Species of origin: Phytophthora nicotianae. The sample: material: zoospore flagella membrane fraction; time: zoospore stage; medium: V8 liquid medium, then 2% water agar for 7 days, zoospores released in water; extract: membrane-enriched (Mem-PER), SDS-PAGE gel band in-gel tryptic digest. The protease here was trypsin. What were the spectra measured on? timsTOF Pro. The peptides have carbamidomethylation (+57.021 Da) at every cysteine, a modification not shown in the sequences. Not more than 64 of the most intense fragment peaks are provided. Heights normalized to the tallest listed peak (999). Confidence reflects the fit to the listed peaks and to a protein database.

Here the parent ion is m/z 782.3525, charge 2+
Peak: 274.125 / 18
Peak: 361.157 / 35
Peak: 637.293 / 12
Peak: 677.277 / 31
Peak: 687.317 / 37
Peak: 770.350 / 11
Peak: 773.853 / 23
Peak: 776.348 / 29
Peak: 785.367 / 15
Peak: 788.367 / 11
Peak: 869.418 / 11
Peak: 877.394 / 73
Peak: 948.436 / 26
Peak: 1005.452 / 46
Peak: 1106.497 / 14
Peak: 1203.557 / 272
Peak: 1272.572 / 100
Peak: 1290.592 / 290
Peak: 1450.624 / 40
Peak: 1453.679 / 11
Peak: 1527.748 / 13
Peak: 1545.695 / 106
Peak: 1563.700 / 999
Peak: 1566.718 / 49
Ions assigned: 274.125 b2; 361.157 b3; 637.293 y12-NH3++; 677.277 y5; 687.317 b7; 770.350 b8-H2O; 773.853 parent-NH3++; 776.348 y6; 788.367 b8; 869.418 b9-H2O; 877.394 y7; 948.436 y8; 1005.452 y9; 1106.497 y10; 1203.557 y11; 1272.572 y12-H2O; 1290.592 y12; 1450.624 y13; 1563.700 parent
Putative peptide: LCSPTGATVDEEER (confidence 0.99)
Molecular formula: C62H102N18O27S
Theoretical neutral mass: 1562.6883 Da
Precursor error: +1.4 ppm
Share of listed intensity explained: 91%
Cleavages seen: 9 of 13
Observed mass: 1562.690 Da
Residues the ladder does not order: D10-R14